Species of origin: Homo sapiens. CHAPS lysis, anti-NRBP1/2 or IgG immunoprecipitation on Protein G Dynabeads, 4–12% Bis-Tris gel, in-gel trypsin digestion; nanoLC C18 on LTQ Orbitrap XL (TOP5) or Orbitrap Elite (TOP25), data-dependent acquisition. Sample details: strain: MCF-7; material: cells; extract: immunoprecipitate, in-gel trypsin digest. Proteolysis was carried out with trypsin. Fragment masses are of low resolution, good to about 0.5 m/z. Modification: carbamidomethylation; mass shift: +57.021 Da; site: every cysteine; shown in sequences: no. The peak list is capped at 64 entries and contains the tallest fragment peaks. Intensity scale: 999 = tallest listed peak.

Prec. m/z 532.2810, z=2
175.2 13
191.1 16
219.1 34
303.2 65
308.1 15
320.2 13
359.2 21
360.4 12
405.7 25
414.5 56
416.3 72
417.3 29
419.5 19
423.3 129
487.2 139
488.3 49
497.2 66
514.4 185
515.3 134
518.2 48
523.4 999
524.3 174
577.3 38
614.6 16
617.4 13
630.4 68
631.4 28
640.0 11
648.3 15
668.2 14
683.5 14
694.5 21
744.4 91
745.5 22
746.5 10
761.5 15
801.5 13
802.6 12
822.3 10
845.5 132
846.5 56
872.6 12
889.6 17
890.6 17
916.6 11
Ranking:
1. FATNE[+14.0157]AIQR (confidence 90%)
PTMs: methylation on E5 | Elemental formula: C46H74N14O15 | Theoretical neutral mass: 1062.5458 Da | Precursor error: +1.5 ppm | Share of listed intensity explained: 60% | Backbone bonds with an ion: 6 of 8 | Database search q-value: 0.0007 | Organism: Homo sapiens | Precursor neutral mass: 1062.547 Da | Residues the ladder does not order: F1-A2, N4-E5
Assigned peaks: 175.2 is y1 | 303.2 is y2 | 487.2 is y4 | 744.4 is y6 | 845.5 is y7 | 423.3 is y7^2 | 219.1 is b2 | 577.3 is b5 | 648.3 is b6 | 523.4 is prec-H2O^2 | 488.3 is y4 isotope | 745.5 is y6 isotope | 846.5 is y7 isotope